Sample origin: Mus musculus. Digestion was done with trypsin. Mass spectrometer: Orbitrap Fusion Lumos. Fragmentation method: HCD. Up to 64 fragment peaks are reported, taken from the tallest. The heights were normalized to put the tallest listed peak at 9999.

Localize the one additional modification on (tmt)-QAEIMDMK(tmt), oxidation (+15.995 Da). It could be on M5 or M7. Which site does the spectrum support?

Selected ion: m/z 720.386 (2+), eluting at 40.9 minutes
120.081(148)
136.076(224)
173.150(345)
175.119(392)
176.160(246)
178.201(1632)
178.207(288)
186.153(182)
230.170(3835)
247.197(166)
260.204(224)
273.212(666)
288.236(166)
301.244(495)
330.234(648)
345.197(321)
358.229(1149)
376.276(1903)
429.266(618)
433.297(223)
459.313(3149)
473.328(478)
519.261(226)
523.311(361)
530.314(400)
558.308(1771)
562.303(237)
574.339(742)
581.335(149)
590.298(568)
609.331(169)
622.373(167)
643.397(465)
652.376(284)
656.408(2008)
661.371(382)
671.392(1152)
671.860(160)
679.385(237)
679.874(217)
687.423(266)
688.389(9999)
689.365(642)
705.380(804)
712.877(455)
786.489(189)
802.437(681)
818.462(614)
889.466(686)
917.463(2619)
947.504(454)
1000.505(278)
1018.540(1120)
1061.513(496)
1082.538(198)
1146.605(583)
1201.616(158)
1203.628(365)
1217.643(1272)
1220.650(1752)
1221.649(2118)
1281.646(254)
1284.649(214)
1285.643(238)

Result: site M7, (tmt)-QAEIMDM(ox)K(tmt). M7 fits y2 at 523.311, b5 at 802.437 and b6 at 917.463; the alternative, M5, fails to.

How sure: very strong
Fragment matches: 688.389 [parent-64^2], 230.170 [whole tag], 459.313 [y2-64], 917.463 [b6], 376.276 [y1], 558.308 [b3], 671.392 [b4], 358.229 [b1], 1018.540 [y7-64], 705.380 [y4-64], 574.339 [y3-64], 889.466 [a6], 802.437 [b5], 330.234 [a1], 429.266 [b2], 818.462 [y5-64], 643.397 [a4], 947.504 [y6-64], 530.314 [a3], 523.311 [y2], 1082.538 [y7]